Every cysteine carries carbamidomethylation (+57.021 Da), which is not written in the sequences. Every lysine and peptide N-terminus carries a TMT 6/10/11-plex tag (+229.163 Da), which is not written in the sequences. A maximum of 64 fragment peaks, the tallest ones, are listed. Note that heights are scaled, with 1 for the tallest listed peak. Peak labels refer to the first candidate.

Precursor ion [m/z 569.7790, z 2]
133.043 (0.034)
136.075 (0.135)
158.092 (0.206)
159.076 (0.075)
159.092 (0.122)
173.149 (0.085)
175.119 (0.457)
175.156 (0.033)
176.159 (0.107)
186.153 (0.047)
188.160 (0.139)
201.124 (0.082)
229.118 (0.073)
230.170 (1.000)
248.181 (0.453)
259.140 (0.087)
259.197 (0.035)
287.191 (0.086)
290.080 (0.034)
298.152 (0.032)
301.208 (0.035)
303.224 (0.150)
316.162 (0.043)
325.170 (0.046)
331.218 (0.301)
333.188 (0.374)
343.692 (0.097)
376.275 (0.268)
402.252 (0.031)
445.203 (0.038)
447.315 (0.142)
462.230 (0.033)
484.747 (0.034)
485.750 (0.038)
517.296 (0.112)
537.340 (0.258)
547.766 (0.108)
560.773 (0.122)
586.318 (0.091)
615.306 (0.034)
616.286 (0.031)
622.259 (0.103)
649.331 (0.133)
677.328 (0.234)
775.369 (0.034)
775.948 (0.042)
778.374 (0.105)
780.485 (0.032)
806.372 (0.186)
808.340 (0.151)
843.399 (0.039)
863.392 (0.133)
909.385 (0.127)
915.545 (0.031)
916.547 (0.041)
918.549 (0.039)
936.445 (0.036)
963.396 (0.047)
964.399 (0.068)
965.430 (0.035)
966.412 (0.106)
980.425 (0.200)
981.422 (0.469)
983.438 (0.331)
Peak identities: y1 at 175.119; y3 at 333.188; y4 at 462.230; y5 at 622.259; y6 at 808.340; b1 at 331.218; b2 at 517.296; b3 at 677.328; b4 at 806.372; b5 at 863.392; y1-NH3 at 158.092; y2-NH3 at 259.140; y3-NH3 at 316.162; y4-NH3 at 445.203; a1 at 303.224; a3 at 649.331; a4 at 778.374; parent-H2O^2 at 560.773; Imm-C(cam) at 133.043; Imm-W at 159.092; whole tag at 230.170
Leading candidate: TWCEGTR
Match probability: 0.99
Alternative assignments: none
Chemical formula: C45[13C]4H76N13[15N]O15S | Calculated monoisotopic mass: 1137.5440 Da | Error: -0.5 ppm | Backbone bonds with an ion: 6 of 6 | Protein match: Hepatocyte growth factor activator serine protease (HGFAC, Q04756) | Precursor neutral mass: 1137.543 Da | Order not fixed by the main ion series: none

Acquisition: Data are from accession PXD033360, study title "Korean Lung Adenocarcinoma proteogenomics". The sample was obtained from Homo sapiens. Protein cleavage by trypsin. MS/MS on Q Exactive, fragmentation by HCD.